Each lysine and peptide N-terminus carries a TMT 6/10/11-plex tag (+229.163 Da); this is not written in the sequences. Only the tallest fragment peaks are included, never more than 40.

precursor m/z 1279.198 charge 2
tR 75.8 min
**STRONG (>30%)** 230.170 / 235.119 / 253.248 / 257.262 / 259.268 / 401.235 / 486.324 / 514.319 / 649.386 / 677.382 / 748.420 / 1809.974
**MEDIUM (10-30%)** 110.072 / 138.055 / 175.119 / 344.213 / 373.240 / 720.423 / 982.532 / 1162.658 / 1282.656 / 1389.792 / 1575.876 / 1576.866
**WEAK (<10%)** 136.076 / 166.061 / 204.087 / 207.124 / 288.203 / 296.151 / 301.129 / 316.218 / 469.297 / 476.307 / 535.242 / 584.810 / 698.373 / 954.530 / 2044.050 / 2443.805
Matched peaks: 175.119 -> y1 +R, 288.203 -> y2 +I, 1162.658 -> y10, 1389.792 -> y12 +NI, 1575.876 -> y13 +W, 1809.974 -> y15 +PH, 344.213 -> b1 +N, 401.235 -> b2 +G, 514.319 -> b3 +I, 677.382 -> b4 +Y, 748.420 -> b5 +A, 982.532 -> b7 +PH, 1282.656 -> b9 +WN, 698.373 -> b10(2+) +I, 316.218 -> a1, 373.240 -> a2, 486.324 -> a3, 649.386 -> a4, 720.423 -> a5, 954.530 -> a7, 207.124 -> int. PH-CO, 235.119 -> int. PH, 301.129 -> int. WN, 535.242 -> int. PHWN, 110.072 -> imm(H), 136.076 -> imm(Y), 230.170 -> cleaved tag, 1576.866 -> y13 isotope
Top hit: NGIYAPHWNINANSLLYVIR (confidence 0.99)
Monoisotopic mass: 2556.3804 Da
Share of listed intensity explained: 80%
Cleavages seen: 11 of 19

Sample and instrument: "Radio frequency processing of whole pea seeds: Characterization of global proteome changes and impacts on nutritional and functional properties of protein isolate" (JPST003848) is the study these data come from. Sampled organism(s): Lathyrus oleraceus subsp. oleraceus. Experimental condition: material: seed protein isolate. Protein digestion was performed with trypsin. Acquired on Q Exactive.